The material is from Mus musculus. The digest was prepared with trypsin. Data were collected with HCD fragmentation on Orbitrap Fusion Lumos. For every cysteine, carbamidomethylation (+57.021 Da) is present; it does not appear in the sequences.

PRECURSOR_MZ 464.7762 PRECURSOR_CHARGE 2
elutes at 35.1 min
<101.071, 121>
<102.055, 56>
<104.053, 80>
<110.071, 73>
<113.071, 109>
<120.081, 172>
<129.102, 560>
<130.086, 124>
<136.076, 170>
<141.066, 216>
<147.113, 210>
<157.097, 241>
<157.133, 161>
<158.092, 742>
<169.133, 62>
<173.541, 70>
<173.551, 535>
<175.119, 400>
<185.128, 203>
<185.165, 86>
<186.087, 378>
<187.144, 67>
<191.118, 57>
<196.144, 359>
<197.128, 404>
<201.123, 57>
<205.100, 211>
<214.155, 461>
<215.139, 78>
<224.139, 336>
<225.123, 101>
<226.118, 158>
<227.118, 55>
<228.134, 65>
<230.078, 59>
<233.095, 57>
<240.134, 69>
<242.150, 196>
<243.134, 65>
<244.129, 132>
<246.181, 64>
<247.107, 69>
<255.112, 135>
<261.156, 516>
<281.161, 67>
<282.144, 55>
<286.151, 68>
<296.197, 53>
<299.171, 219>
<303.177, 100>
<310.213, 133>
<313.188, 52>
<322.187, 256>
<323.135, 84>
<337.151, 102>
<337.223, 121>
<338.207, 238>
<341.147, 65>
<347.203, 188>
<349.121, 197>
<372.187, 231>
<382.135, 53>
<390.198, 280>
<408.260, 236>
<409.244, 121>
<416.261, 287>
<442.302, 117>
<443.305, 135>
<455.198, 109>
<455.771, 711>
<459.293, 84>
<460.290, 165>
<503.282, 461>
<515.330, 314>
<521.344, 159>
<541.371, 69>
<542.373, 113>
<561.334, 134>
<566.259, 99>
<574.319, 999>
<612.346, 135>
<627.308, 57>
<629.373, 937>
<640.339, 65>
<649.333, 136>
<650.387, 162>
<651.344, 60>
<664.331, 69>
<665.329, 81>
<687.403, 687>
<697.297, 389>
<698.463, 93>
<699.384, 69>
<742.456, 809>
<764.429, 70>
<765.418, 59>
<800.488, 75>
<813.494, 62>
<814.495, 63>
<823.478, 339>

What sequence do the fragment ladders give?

The uncharged mass of the precursor at m/z 464.7762 (2+) is 927.538 Da.

From a start of water plus a proton (19.018), the y ions read from the C-terminal end:
y1 147.113: +128.095 = K
y2 261.156: +114.043 = N
y3 390.198: +129.042 = E
y4 503.282: +113.084 = L/I
y5 574.319: +71.037 = A
y6 687.403: +113.084 = L/I
y7 800.488: +113.085 = L/I
Last y ion to MH+: 128.06 = Q

The matched peptide is QLIALENK, calculated mass 927.539 Da. These steps cannot tell L from I.

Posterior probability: 99%
Labelled peaks: 101.071 is a1, 102.055 is imm. E, 129.102 is y1-H2O, 130.086 is y1-NH3, 147.113 is y1, 214.155 is a2, 224.139 is b2-H2O, 225.123 is b2-NH3, 242.150 is b2, 244.129 is y2-NH3, 261.156 is y2, 337.223 is b3-H2O, 338.207 is b3-NH3, 372.187 is y3-H2O, 390.198 is y3, 408.260 is b4-H2O, 409.244 is b4-NH3, 455.771 is p-H2O++, 503.282 is y4, 521.344 is b5-H2O, 574.319 is y5, 650.387 is b6-H2O, 687.403 is y6, 764.429 is b7-H2O, 765.418 is b7-NH3, 800.488 is y7